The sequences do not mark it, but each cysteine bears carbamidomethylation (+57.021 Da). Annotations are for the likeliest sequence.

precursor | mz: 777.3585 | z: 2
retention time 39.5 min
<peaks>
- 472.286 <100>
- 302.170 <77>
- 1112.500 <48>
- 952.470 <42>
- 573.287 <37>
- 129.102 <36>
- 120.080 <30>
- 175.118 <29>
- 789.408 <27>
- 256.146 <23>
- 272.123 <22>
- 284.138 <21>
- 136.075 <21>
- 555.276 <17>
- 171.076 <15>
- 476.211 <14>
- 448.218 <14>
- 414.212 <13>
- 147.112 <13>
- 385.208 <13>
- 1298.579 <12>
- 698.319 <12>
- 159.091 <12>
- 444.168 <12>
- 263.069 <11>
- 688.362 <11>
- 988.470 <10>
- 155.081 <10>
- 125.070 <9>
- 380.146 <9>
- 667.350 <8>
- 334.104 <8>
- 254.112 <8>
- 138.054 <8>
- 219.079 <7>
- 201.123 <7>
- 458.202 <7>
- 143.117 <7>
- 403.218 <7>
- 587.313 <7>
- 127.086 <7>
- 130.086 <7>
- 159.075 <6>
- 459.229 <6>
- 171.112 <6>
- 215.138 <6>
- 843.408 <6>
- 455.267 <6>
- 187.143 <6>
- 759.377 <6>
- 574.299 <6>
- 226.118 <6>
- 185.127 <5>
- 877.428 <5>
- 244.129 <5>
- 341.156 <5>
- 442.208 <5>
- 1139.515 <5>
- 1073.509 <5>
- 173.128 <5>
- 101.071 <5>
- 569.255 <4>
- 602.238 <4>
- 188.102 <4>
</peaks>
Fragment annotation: 175.118: y1 +R | 472.286: y4 +PTV | 587.313: y5 +D | 688.362: y6 +T | 789.408: y7 +T | 952.470: y8 +Y | 1112.500: y9 +C | 1298.579: y10 +W | 698.319: y11^2 +P | 159.075: b2 +TG | 442.208: b4 +PW | 602.238: b5 +C | 414.212: a4 | 444.168: int(PWC) | 136.075: imm. Y | 159.091: imm. W
Putative peptide: TGPWCYTTDPTVR
Certainty: almost certain
Elemental formula: C68H100N18O22S; Monoisotopic mass: 1552.6980 Da; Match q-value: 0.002; From protein: Prothrombin (F2, P00734); Taxon: Homo sapiens; Stretches of unproven order: T1-G2, P10-V12

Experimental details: Species sampled: Homo sapiens. The sample: material: dental calculus; extract: EDTA demineralization, FASP tryptic digest. Proteolysis: trypsin. Mass spectrometer used: Q Exactive HF.